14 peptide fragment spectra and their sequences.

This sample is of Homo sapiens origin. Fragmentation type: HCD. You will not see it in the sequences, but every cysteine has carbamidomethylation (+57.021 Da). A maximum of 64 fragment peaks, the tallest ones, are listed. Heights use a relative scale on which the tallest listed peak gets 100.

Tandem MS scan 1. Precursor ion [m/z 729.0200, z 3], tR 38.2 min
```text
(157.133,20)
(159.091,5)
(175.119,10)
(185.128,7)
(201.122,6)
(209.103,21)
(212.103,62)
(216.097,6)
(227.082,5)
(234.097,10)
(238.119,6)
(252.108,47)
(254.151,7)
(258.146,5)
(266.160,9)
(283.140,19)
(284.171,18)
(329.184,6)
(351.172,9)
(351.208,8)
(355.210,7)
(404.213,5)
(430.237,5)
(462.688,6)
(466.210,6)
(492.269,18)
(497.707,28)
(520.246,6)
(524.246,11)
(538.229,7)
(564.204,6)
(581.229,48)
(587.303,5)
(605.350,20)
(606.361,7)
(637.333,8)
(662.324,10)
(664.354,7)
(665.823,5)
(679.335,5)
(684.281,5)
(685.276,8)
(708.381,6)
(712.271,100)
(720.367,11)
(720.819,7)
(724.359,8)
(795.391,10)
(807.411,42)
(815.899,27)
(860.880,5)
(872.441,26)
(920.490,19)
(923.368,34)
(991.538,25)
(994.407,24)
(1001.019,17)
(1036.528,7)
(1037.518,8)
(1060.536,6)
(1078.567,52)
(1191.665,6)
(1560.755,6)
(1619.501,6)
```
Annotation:
- 712.271: b6
- 212.103: PN internal
- 1078.567: y10
- 581.229: b5
- 252.108: b2
- 807.411: y7
- 923.368: b8
- 497.707: b9++
- 991.538: y9
- 994.407: b9
- 209.103: HA internal
- 605.350: y5
- 157.133: AL-CO internal
- 920.490: y8
- 283.140: PNA internal
- 492.269: y4
- 284.171: y2
- 720.367: y6
- 234.097: b2-H2O
- 351.172: b3
- 266.160: y2-H2O
- 355.210: y3
- 185.128: AL internal
- 1060.536: y10-H2O
- 1191.665: y11
- 466.210: b4
- 201.122: LS internal
- 404.213: y7++
- 684.281: a6
Peptide: (carb)-AHVDDMPNALSALSDLHAHK
Assignment confidence: 0.99

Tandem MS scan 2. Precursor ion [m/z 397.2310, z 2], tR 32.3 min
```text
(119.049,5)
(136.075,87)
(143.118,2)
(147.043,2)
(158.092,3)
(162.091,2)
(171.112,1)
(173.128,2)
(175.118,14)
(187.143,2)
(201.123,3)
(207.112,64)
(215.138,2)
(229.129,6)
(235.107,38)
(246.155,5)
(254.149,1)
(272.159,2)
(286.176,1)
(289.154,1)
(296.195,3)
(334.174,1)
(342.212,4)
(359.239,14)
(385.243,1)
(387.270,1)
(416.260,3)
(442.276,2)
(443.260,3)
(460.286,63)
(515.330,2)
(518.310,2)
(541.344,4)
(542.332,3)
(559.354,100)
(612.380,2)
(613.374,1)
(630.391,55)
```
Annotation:
- 559.354: y5
- 136.075: imm(Y)
- 207.112: a2
- 460.286: y4
- 630.391: y6
- 235.107: b2
- 175.118: y1
- 359.239: y3
- 229.129: y2-NH3
- 246.155: y2
- 342.212: y3-NH3
- 541.344: y5-H2O
- 201.123: VT internal
- 443.260: y4-NH3
- 158.092: y1-NH3
- 542.332: y5-NH3
- 143.118: AV-CO internal
- 612.380: y6-H2O
- 173.128: VT-CO internal
- 215.138: TL internal
- 187.143: TL-CO internal
- 272.159: AVT internal
- 442.276: y4-H2O
- 171.112: AV internal
- 334.174: b3
- 254.149: AVT-H2O internal
- 385.243: AVTL internal
- 286.176: TLA internal
Peptide: YAVTLAR
Assignment confidence: 0.99

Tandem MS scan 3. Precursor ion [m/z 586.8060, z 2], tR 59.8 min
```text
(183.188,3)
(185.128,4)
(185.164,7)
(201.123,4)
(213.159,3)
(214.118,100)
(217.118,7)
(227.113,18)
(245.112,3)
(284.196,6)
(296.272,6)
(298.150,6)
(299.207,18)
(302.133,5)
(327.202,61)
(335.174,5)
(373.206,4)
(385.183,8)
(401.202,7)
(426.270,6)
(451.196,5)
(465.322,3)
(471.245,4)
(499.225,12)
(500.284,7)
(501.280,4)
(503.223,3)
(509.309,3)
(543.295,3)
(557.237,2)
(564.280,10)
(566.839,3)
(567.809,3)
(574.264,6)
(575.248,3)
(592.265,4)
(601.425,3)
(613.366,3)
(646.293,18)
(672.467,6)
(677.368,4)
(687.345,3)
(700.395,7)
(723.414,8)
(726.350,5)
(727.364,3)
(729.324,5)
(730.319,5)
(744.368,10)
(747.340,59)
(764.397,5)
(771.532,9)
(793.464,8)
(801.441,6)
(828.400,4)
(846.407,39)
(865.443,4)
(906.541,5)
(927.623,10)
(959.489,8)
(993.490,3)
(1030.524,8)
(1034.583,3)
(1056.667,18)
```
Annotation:
- 214.118: b2
- 327.202: b3
- 747.340: y7
- 846.407: y8
- 299.207: a3
- 646.293: y6
- 227.113: y2
- 499.225: y5
- 385.183: y4
- 1030.524: y10
- 959.489: y9
- 185.164: LV-CO internal
- 426.270: b4
- 298.150: y3
- 284.196: ALV internal
- 729.324: y7-H2O
- 730.319: y7-NH3
- 185.128: AL internal
- 828.400: y8-H2O
- 201.123: VT internal
- 471.245: y9-H2O++
- 213.159: LV internal
- 509.309: b5-H2O
Peptide: (carb)-VALVTFNSAAH
Assignment confidence: 0.99

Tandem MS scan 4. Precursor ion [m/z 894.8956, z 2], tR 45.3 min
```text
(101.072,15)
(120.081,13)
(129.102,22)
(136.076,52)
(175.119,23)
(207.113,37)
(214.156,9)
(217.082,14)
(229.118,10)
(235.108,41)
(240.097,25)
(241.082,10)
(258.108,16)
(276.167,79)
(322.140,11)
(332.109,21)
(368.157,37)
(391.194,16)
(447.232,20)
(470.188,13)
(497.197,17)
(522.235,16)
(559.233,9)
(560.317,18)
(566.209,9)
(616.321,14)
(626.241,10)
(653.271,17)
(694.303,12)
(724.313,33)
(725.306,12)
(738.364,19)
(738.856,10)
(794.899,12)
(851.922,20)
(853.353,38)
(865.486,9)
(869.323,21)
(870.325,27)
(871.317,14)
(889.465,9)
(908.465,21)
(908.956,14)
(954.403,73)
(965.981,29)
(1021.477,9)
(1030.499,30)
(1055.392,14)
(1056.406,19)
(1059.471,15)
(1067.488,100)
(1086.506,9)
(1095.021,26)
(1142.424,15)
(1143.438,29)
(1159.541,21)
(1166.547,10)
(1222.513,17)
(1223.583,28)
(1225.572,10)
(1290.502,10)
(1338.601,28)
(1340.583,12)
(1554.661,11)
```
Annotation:
- 1067.488: y9
- 276.167: y2
- 954.403: y8
- 136.076: imm(Y)
- 235.108: b2
- 853.353: y7
- 207.113: a2
- 724.313: y6
- 1338.601: y12
- 1223.583: y11
- 175.119: y1
- 332.109: SED internal
- 653.271: y5
- 391.194: y3
- 522.235: y4
- 217.082: SE internal
- 1554.661: y14
- 322.140: b3
- 1166.547: y10
- 566.209: b5
Peptide: YASEDGVLTEAMMDTR
Assignment confidence: 0.99

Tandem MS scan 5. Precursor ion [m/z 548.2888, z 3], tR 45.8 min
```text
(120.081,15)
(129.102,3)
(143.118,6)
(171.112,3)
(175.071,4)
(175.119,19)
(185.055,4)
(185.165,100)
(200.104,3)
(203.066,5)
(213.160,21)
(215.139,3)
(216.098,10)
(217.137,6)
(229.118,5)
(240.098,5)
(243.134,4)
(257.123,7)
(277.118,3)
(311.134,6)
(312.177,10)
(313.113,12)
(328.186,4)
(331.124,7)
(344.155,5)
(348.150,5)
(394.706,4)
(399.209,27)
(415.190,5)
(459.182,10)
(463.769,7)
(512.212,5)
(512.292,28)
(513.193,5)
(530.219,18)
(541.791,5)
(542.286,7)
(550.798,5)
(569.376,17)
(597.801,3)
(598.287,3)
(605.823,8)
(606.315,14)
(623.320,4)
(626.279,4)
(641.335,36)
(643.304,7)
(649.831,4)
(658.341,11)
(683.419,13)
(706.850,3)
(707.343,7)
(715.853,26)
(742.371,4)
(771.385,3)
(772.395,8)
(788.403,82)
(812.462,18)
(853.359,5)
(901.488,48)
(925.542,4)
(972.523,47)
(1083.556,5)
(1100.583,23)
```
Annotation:
- 185.165: a2
- 788.403: y6
- 901.488: y7
- 972.523: y8
- 641.335: y5
- 512.292: y4
- 399.209: y3
- 715.853: y12++
- 1100.583: y9
- 213.160: b2
- 175.119: y1
- 120.081: imm(F)
- 606.315: y10-NH3++
- 313.113: DSQ-H2O internal
- 658.341: y11++
- 312.177: y2
- 459.182: DSQQ internal
- 216.098: SQ internal
- 772.395: y13++
- 605.823: y10-H2O++
- 331.124: DSQ internal
- 707.343: y12-NH3++
- 257.123: QQ internal
- 542.286: p-H2O+++
- 1083.556: y9-NH3
- 203.066: DS internal
- 344.155: SQQ internal
- 229.118: ID internal
- 550.798: y9++
- 415.190: SQQA internal
- 541.791: y9-H2O++
- 742.371: b7
- 243.134: EL internal
- 328.186: b3
- 185.055: DS-H2O internal
- 623.320: y5-H2O
- 175.071: DS-CO internal
- 394.706: y6++
- 649.831: y11-NH3++
- 706.850: y12-H2O++
- 215.139: EL-CO internal
- 200.104: QA internal
- 277.118: FE internal
Peptide: VIDSQQALFELSHR
Assignment confidence: 0.99

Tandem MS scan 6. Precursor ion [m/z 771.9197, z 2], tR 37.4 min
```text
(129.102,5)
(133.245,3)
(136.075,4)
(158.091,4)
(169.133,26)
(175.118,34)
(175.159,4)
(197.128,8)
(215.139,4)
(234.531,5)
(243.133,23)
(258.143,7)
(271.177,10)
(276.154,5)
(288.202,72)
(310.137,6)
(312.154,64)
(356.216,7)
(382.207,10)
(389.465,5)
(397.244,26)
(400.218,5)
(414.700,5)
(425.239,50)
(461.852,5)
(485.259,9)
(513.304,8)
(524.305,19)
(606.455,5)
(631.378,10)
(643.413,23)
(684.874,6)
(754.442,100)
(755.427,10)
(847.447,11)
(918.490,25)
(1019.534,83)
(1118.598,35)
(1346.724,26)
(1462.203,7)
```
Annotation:
- 1019.534: y9
- 312.154: b3
- 425.239: b4
- 1118.598: y10
- 169.133: a2
- 1346.724: y12
- 397.244: a4
- 918.490: y8
- 524.305: b5
- 847.447: y7
- 631.378: y5
- 197.128: b2
- 258.143: y2-H2O
- 276.154: y2
- 129.102: y1-H2O
Peptide: PVDLVTATDQKVEK
Assignment confidence: 0.99

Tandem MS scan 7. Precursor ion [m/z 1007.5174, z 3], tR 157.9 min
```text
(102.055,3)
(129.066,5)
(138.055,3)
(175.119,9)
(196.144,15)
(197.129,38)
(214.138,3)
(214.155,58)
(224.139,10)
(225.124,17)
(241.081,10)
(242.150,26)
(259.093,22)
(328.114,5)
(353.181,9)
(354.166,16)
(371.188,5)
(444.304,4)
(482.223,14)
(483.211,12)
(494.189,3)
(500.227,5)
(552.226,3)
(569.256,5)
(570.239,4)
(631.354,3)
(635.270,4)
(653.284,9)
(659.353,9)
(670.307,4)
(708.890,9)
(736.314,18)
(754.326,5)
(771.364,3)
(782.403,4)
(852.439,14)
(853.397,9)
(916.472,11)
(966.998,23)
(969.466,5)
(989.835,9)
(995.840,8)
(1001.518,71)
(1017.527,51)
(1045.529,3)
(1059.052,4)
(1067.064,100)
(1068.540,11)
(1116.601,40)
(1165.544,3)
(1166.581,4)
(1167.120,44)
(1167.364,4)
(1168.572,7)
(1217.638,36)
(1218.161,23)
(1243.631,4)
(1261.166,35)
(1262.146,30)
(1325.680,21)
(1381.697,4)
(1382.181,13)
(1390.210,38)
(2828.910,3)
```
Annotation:
- 1067.064: y20++
- 1001.518: p-H2O+++
- 214.155: a2
- 1017.527: y19++
- 1167.120: y22++
- 1116.601: y21++
- 1390.210: y26++
- 1217.638: y23++
- 1261.166: y24++
- 242.150: b2
- 966.998: y18++
- 259.093: EE internal
- 1325.680: y25++
- 225.124: b2-NH3
- 354.166: b3-NH3
- 852.439: y16++
- 482.223: b4-H2O
- 483.211: b4-NH3
- 916.472: y17++
- 241.081: EE-H2O internal
- 224.139: b2-H2O
- 708.890: y13++
- 175.119: y1
- 659.353: y12++
- 353.181: b3-H2O
- 129.066: GA internal
- 500.227: b4
- 371.188: b3
- 569.256: b5-H2O
- 444.304: y3
- 570.239: b5-NH3
- 1381.697: y26-NH3++
- 670.307: b6-H2O
- 771.364: b7-H2O
- 102.055: imm(E)
Peptide: QIEESTTVVTTQSAEVGAAETTLTELRR
Assignment confidence: 0.99

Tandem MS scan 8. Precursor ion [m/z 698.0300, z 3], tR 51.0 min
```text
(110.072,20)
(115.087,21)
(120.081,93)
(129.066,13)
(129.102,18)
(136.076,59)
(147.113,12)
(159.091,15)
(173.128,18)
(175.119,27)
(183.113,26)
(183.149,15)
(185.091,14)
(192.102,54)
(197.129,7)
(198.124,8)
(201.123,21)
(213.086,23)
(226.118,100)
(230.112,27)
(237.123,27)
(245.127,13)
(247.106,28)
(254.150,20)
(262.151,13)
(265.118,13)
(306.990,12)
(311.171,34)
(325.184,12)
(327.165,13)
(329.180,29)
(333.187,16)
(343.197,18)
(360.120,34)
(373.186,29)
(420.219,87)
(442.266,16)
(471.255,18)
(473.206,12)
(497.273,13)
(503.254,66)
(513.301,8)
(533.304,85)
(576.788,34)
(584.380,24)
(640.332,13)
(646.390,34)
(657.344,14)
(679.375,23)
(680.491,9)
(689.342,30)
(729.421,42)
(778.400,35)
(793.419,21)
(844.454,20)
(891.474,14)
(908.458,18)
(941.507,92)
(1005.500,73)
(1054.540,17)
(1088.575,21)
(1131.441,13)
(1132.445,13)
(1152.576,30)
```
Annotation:
- 226.118: PQ internal
- 120.081: imm(F)
- 941.507: y9-CH4SO
- 420.219: y4
- 533.304: y5
- 1005.500: y9
- 503.254: y9++
- 729.421: y7-CH4SO
- 646.390: y6
- 360.120: PDM(ox) internal
- 576.788: y10++
- 311.171: b3-H2O
- 1152.576: y10
- 689.342: y12++
- 329.180: b3
- 373.186: PQF internal
- 175.119: y1
- 230.112: TQ internal
- 183.113: b2-H2O
- 213.086: PD internal
- 201.123: b2
- 1088.575: y10-CH4SO
- 793.419: y7
- 844.454: y8-CH4SO
- 173.128: a2
- 908.458: y8
- 471.255: y9-CH4SO++
- 343.197: TQI internal
- 442.266: b4
- 333.187: y3
- 657.344: y12-CH4SO++
- 185.091: PD-CO internal
- 262.151: y2
- 327.165: TPQ internal
- 245.127: y2-NH3
- 473.206: PDM(ox)I internal
- 325.184: TQI-H2O internal
- 198.124: PQ-CO internal
- 513.301: b5
Peptide: VTQIATTPQFPDM(ox)ILSASR
Assignment confidence: 0.99

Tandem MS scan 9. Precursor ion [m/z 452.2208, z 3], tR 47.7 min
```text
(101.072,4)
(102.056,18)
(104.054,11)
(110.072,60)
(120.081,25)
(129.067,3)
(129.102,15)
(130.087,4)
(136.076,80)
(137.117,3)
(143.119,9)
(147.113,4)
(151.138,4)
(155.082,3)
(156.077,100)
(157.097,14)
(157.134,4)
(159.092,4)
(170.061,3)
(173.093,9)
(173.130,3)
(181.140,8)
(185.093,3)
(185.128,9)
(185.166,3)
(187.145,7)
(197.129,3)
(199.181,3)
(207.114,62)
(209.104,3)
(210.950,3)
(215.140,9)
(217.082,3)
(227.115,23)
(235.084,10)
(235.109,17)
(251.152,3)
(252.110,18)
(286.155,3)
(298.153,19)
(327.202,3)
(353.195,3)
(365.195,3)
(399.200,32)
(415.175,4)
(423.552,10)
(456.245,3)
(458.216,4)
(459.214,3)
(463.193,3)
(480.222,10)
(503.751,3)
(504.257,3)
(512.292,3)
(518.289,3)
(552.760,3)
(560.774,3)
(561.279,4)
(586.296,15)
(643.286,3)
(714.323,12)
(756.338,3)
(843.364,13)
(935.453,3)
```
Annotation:
- 156.077: y1
- 136.076: imm(Y)
- 207.114: a2
- 110.072: imm(H)
- 399.200: y4
- 227.115: y2
- 298.153: y3
- 252.110: NH internal
- 102.056: imm(E)
- 235.109: b2
- 843.364: b7
- 714.323: b6
- 480.222: NHLD internal
- 215.140: LT internal
- 173.093: TA internal
- 187.145: LT-CO internal
- 561.279: y10++ isotope
- 415.175: YNH internal
- 251.152: HL internal
- 155.082: TA-H2O internal
- 560.774: y10++
- 197.129: LT-H2O internal
- 459.214: DELT internal
- 365.195: NHL internal
- 209.104: y2-H2O
- 503.751: y9++
- 512.292: y5
Peptide: AYNHLDELTAAH
Assignment confidence: 0.99

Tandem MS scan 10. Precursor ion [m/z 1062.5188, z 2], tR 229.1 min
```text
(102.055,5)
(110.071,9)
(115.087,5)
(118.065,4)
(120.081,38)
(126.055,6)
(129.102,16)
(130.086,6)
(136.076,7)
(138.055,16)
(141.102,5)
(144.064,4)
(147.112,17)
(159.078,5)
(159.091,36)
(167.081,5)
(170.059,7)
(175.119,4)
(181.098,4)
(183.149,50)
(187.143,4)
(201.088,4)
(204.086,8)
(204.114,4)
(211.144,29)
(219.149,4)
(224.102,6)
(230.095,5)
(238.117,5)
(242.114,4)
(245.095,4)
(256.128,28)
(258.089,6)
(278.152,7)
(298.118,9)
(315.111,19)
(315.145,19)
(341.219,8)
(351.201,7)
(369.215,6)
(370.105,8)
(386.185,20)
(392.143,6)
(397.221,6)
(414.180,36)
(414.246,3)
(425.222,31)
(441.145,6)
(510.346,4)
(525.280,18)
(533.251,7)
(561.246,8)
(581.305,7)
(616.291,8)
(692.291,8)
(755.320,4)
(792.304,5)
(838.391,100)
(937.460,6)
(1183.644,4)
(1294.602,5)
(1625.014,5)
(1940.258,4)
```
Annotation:
- 838.391: y7
- 183.149: PI-CO internal
- 120.081: imm(F)
- 414.180: VPCG internal
- 159.091: imm(W)
- 425.222: y3
- 211.144: PI internal
- 256.128: b3
- 315.145: WQ internal
- 315.111: PCG internal
- 525.280: PIWQ internal
- 147.112: y1
- 129.102: y1-H2O
- 561.246: PCGVF internal
- 692.291: PCGVFM internal
- 341.219: a4
- 278.152: y2
- 581.305: y5
- 351.201: b4-H2O
- 937.460: y8
- 392.143: FED internal
- 369.215: b4
- 397.221: PIW internal
- 130.086: y1-NH3
- 258.089: PC internal
- 1294.602: y11
- 230.095: PC-CO internal
- 159.078: b2
- 238.117: b3-H2O
- 102.055: imm(E)
Peptide: SAPIWQFEDLVPCGVFMK
Assignment confidence: 0.99

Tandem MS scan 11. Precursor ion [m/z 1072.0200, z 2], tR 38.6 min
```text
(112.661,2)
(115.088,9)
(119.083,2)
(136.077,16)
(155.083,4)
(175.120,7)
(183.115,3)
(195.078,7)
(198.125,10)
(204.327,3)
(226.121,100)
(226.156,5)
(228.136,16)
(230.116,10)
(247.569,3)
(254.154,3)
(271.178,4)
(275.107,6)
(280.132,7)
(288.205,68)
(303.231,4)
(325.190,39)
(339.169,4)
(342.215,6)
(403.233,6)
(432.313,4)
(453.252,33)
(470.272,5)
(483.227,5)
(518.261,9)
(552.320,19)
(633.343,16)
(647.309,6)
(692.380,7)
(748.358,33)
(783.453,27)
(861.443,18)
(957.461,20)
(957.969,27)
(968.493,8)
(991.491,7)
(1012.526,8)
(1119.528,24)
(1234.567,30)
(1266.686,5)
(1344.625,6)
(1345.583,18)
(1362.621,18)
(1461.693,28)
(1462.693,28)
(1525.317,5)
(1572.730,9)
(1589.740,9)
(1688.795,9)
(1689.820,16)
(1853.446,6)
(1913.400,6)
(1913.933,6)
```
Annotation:
- 226.121: QP internal
- 288.205: y2
- 325.190: PQV internal
- 453.252: QPQV internal
- 748.358: y6
- 1234.567: y10
- 1462.693: y12 isotope
- 1461.693: y12
- 957.969: y16++ isotope
- 1119.528: y9
- 957.461: y16++
- 552.320: PQVQV internal
- 1345.583: y11-NH3
- 861.443: y7
- 1362.621: y11
- 228.136: QV internal
- 198.125: QP-CO internal
- 230.116: b2
- 1589.740: y13
- 1688.795: y14
- 518.261: y4
- 1572.730: y13-NH3
- 175.120: y1
- 1913.933: y16
- 403.233: y3
- 1344.625: y11-H2O
- 647.309: y5
- 271.178: y2-NH3
Peptide: TQPQVQVQDEEITEDDLR
Assignment confidence: 0.99

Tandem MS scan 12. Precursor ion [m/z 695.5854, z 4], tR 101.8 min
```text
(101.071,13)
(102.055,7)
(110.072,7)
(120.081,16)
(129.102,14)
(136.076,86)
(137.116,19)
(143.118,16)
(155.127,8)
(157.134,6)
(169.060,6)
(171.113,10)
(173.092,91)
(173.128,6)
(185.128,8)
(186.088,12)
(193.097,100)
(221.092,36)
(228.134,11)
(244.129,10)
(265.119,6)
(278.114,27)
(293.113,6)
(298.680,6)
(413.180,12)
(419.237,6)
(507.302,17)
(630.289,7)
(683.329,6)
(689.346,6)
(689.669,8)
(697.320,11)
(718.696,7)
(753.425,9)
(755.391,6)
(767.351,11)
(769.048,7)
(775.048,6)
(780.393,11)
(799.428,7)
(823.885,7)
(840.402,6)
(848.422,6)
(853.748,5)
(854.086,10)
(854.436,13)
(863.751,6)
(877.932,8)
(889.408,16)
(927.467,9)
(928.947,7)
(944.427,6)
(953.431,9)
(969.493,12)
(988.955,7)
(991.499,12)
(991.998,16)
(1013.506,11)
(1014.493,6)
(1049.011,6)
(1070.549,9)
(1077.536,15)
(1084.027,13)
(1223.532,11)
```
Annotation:
- 193.097: a2
- 173.092: y2
- 136.076: imm(Y)
- 221.092: b2
- 278.114: b3
- 143.118: LG-CO internal
- 1077.536: y22++
- 101.071: imm(Q)
- 186.088: GQ internal
- 780.393: y24+++
- 1013.506: y20++
- 244.129: y3
- 171.113: LG internal
- 854.086: y26+++ isotope
- 877.932: y17++
- 110.072: imm(H)
- 102.055: imm(E)
- 718.696: y22+++
- 853.748: y26+++
Peptide: GYGYGQGAGTLSTDKGESLGIKHEEAPG
Assignment confidence: 0.90

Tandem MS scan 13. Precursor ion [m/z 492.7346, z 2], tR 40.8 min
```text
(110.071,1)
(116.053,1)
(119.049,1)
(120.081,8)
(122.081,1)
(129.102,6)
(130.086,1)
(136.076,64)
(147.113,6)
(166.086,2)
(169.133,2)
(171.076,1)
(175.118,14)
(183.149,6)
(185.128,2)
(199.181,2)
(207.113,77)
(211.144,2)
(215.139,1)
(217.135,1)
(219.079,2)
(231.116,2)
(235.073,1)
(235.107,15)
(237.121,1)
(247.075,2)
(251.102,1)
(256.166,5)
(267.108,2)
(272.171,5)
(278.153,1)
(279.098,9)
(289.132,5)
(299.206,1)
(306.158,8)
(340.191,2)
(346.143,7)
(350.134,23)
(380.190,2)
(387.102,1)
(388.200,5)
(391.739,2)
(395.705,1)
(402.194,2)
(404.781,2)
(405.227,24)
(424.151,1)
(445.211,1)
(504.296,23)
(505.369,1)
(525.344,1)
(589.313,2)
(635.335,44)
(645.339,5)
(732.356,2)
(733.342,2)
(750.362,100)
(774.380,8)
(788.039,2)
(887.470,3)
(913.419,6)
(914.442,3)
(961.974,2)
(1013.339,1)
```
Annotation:
- 750.362: y6
- 207.113: a2
- 136.076: imm(Y)
- 635.335: y5
- 405.227: y3
- 504.296: y4
- 350.134: b3
- 235.107: b2
- 175.118: y1
- 279.098: YD internal
- 306.158: y2
- 346.143: DMV internal
- 913.419: y7
- 289.132: y2-NH3
- 388.200: y3-NH3
- 733.342: y6-NH3
- 247.075: DM internal
- 219.079: DM-CO internal
- 732.356: y6-H2O
- 231.116: MV internal
- 445.211: DMVV internal
- 251.102: YD-CO internal
Peptide: AYDMVVMR
Assignment confidence: 0.99

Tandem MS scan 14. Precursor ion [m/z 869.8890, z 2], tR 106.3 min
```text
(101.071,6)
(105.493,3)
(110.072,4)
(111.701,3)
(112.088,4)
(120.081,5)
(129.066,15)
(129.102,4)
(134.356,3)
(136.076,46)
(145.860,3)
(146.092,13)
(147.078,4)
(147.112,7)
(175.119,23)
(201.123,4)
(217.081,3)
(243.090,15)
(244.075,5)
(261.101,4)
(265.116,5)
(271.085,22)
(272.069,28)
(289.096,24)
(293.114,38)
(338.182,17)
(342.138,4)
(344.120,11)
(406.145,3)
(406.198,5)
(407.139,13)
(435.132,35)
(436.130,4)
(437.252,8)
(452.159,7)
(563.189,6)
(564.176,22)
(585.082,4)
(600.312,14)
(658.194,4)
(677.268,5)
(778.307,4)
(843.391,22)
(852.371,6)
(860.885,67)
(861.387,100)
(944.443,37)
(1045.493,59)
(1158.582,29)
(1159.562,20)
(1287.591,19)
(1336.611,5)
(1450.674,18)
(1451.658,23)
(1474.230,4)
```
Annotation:
- 861.387: p-H2O++ isotope
- 860.885: p-H2O++
- 1045.493: y8
- 136.076: imm(Y)
- 293.114: YE internal
- 944.443: y7
- 435.132: b3-NH3
- 1158.582: y9
- 272.069: b2-NH3
- 289.096: b2
- 175.119: y1
- 843.391: y6
- 564.176: b4-NH3
- 271.085: b2-H2O
- 1450.674: y11
- 338.182: y2
- 600.312: y4
- 437.252: y3
- 452.159: b3
- 563.189: b4-H2O
- 101.071: a1
- 406.198: YEL internal
- 265.116: YE-CO internal
- 778.307: b6-NH3
- 112.088: imm(R-NH3)
- 261.101: a2
Peptide: QCYELTTNEYVYR
Assignment confidence: 0.99